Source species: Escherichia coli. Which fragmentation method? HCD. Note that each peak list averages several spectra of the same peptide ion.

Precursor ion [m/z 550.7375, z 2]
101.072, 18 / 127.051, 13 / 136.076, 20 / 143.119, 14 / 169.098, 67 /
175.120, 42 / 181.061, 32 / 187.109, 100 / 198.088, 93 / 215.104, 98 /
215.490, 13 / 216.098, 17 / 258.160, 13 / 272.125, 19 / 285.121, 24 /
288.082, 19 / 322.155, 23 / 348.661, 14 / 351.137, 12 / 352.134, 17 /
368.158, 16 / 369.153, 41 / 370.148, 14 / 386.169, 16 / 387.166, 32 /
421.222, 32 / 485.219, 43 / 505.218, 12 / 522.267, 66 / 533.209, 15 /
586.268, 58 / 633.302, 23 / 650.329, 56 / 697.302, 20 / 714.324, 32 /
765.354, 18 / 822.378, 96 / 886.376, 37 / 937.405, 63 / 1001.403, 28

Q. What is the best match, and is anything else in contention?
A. {"VDGDQTYM(ox)R": 0.99}

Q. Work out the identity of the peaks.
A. 175.120 (y1) | 322.155 (y2) | 485.219 (y3) | 586.268 (y4) | 714.324 (y5) | 886.376 (y7) | 1001.403 (y8) | 215.104 (b2) | 272.125 (b3) | 258.160 (y2-CH4SO) | 421.222 (y3-CH4SO) | 522.267 (y4-CH4SO) | 285.121 (y4-NH3++) | 650.329 (y5-CH4SO) | 697.302 (y5-NH3) | 348.661 (y5-H2O++) | 765.354 (y6-CH4SO) | 822.378 (y7-CH4SO) | 937.405 (y8-CH4SO) | 187.109 (a2) | 288.082 (internal DGD) | 101.072 (Imm-Q) | 136.076 (Imm-Y)

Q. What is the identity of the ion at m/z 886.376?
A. At m/z 886.376: y7, corresponding to the last 7 residues (GDQTYMR), charge 1+.

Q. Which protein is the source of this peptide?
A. Outer membrane porin C (ompC, P06996), residues 50 to 58.

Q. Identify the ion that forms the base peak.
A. That peak, m/z 187.109, is a2: the first 2 residues (VD), charge 1+, minus CO.